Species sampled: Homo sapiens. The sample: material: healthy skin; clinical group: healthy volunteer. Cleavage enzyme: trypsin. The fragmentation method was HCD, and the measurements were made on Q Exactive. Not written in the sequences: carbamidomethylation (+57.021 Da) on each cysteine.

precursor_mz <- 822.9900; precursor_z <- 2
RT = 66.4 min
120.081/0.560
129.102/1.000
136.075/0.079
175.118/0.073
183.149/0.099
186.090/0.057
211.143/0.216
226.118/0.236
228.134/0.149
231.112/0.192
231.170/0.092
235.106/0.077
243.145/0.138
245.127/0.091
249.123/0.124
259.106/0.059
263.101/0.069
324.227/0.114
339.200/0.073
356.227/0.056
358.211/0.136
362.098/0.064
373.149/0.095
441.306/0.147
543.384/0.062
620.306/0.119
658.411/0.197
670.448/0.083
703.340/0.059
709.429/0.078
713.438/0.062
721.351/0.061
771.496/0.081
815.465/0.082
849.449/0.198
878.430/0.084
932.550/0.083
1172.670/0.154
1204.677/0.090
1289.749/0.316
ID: LNKPFLFDTKPLIV
Posterior probability: 0.90
Modified residues: none | Calculated mass: 1643.9651 Da | Precursor mass error: +0.2 ppm | Bond coverage: 6 of 13 | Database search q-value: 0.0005 | Source protein: Calnexin (CANX, P27824) | Residues: 135-148 | Precursor neutral mass: 1643.965 Da | Cleavage: one end was not made by the enzyme
Fragment annotation: {"y2": 231.170, "y4": 441.306, "y6": 670.448, "y8": 932.550, "y11": 1289.749, "y12++": 709.429, "b2": 228.134, "b3": 356.227, "b6": 713.438, "b10": 1204.677, "b3-NH3": 339.200, "internal PLI": 324.227, "internal PFL": 358.211, "internal PFLFD": 620.306, "internal PFLFDT": 721.351, "F immonium": 120.081}